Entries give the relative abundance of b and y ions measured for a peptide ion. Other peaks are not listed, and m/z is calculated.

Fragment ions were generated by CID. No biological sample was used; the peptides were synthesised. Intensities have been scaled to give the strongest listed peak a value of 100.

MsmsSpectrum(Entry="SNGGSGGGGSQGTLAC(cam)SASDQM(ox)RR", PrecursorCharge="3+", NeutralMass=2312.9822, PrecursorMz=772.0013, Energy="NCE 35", msms=[(259.104, 2, "b3"), (303.661, 4, "y4++"), (316.125, 2, "b4"), (361.174, 1, "y5++"), (403.157, 2, "b5"), (440.209, 1, "y7++"), (460.179, 2, "b6"), (483.725, 4, "y8++"), (517.200, 1, "b7"), (563.740, 6, "y9++"), (599.259, 4, "y10++"), (606.314, 4, "y4"), (655.801, 4, "y11++"), (706.324, 10, "y12++"), (718.275, 8, "b10"), (721.341, 2, "y5"), (734.835, 28, "y13++"), (798.865, 15, "y14++"), (842.380, 20, "y15++"), (846.334, 1, "b11"), (870.891, 32, "y16++"), (899.402, 48, "y17++"), (927.913, 52, "y18++"), (956.423, 100, "y19++"), (999.939, 39, "y20++"), (1004.403, 1, "b13"), (1028.450, 35, "y21++"), (1056.961, 31, "y22++"), (1113.982, 2, "y23++"), (1117.487, 1, "b14"), (1708.683, 1, "b20")])

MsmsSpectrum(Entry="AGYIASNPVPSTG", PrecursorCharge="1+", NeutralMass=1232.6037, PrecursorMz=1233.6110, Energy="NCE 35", msms=[(361.172, 5, "y4"), (405.213, 2, "b4"), (460.240, 3, "y5"), (476.250, 5, "b5"), (557.293, 28, "y6"), (563.282, 2, "b6"), (671.336, 14, "y7"), (677.325, 8, "b7"), (758.368, 6, "y8"), (774.378, 3, "b8"), (829.405, 8, "y9"), (873.446, 100, "b9"), (942.489, 7, "y10"), (970.499, 3, "b10"), (1057.531, 7, "b11"), (1105.552, 7, "y11"), (1158.579, 22, "b12")])

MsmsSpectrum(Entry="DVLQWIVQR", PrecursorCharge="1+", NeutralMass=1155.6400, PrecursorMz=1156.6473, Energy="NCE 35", msms=[(456.245, 4, "b4"), (515.330, 2, "y4"), (642.325, 15, "b5"), (701.409, 6, "y5"), (755.409, 9, "b6"), (829.468, 3, "y6"), (854.477, 5, "b7"), (942.552, 4, "y7"), (1041.620, 100, "y8")])

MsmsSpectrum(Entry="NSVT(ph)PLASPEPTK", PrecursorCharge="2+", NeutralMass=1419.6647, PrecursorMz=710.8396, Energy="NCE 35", msms=[(202.082, 2, "b2"), (248.160, 2, "y2"), (301.151, 12, "b3"), (345.213, 28, "y3"), (365.193, 1, "y7++"), (421.735, 3, "y8++"), (470.261, 5, "y9++"), (474.256, 5, "y4"), (482.165, 15, "b4"), (560.768, 5, "y10++"), (571.309, 38, "y5"), (579.217, 2, "b5"), (610.302, 33, "y11++"), (653.818, 52, "y12++"), (658.341, 90, "y6"), (692.302, 51, "b6"), (729.378, 28, "y7"), (763.339, 6, "b7"), (842.462, 4, "y8"), (850.371, 5, "b8"), (939.515, 100, "y9"), (947.423, 2, "b9"), (1076.466, 16, "b10"), (1120.529, 40, "y10"), (1219.597, 8, "y11"), (1274.566, 7, "b12")])

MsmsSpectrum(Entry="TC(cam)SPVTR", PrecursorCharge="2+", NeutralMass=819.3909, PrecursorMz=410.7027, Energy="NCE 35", msms=[(175.119, 2, "y1"), (236.648, 2, "y4++"), (262.086, 43, "b2"), (276.167, 2, "y2"), (349.118, 22, "b3"), (360.179, 9, "y6++"), (375.235, 2, "y3"), (472.288, 52, "y4"), (545.239, 1, "b5"), (559.320, 100, "y5")])

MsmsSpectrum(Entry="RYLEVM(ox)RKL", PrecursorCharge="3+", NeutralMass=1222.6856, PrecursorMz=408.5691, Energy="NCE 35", msms=[(282.170, 7, "y4++"), (320.172, 11, "b2"), (331.705, 100, "y5++"), (396.226, 11, "y6++"), (416.298, 7, "y3"), (433.256, 26, "b3"), (482.755, 7, "b7++"), (534.299, 4, "y8++"), (546.803, 37, "b8++"), (562.298, 93, "b4"), (563.333, 44, "y4"), (661.367, 4, "b5"), (662.402, 7, "y5")])

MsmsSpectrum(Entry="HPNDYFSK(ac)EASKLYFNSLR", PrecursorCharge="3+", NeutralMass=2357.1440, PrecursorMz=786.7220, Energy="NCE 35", msms=[(235.119, 8, "b2"), (288.203, 1, "y2"), (318.677, 2, "y5++"), (375.235, 4, "y3"), (387.664, 2, "b6++"), (400.208, 1, "y6++"), (456.751, 3, "y7++"), (464.189, 1, "b4"), (489.278, 4, "y4"), (516.233, 1, "b8++"), (520.798, 4, "y8++"), (564.314, 5, "y9++"), (580.754, 5, "b9++"), (599.833, 13, "y10++"), (616.273, 2, "b10++"), (627.252, 2, "b5"), (636.346, 19, "y5"), (659.789, 6, "b11++"), (664.354, 3, "y11++"), (723.836, 4, "b12++"), (749.407, 8, "y12++"), (780.378, 57, "b13++"), (792.923, 6, "y13++"), (799.410, 36, "y6"), (861.353, 5, "b7"), (866.457, 5, "y14++"), (912.494, 46, "y7"), (947.989, 24, "y15++"), (992.465, 8, "b16++"), (1005.502, 54, "y16++"), (1031.458, 2, "b8"), (1035.981, 3, "b17++"), (1040.589, 5, "y8"), (1062.523, 100, "y17++"), (1092.523, 7, "b18++"), (1111.050, 53, "y18++"), (1127.621, 36, "y9"), (1160.501, 6, "b9"), (1198.658, 7, "y10"), (1231.538, 3, "b10"), (1318.570, 5, "b11"), (1327.700, 4, "y11"), (1446.665, 1, "b12"), (1584.838, 1, "y13")])

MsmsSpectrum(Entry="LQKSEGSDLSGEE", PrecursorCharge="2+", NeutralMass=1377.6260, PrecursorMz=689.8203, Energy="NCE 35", msms=[(242.150, 68, "b2"), (277.103, 15, "y2"), (334.124, 21, "y3"), (365.690, 11, "b7++"), (370.245, 10, "b3"), (421.157, 84, "y4"), (423.204, 5, "b8++"), (457.277, 38, "b4"), (479.746, 3, "b9++"), (523.262, 7, "b10++"), (534.241, 64, "y5"), (551.772, 8, "b11++"), (569.249, 8, "y11++"), (586.320, 100, "b5"), (616.294, 99, "b12++"), (633.278, 50, "y12++"), (643.341, 38, "b6"), (649.268, 87, "y6"), (730.373, 41, "b7"), (736.300, 24, "y7"), (793.321, 56, "y8"), (845.400, 78, "b8"), (922.364, 23, "y9"), (958.484, 37, "b9"), (1009.396, 51, "y10"), (1045.516, 33, "b10"), (1102.537, 49, "b11"), (1137.491, 77, "y11"), (1231.580, 18, "b12"), (1265.549, 4, "y12")])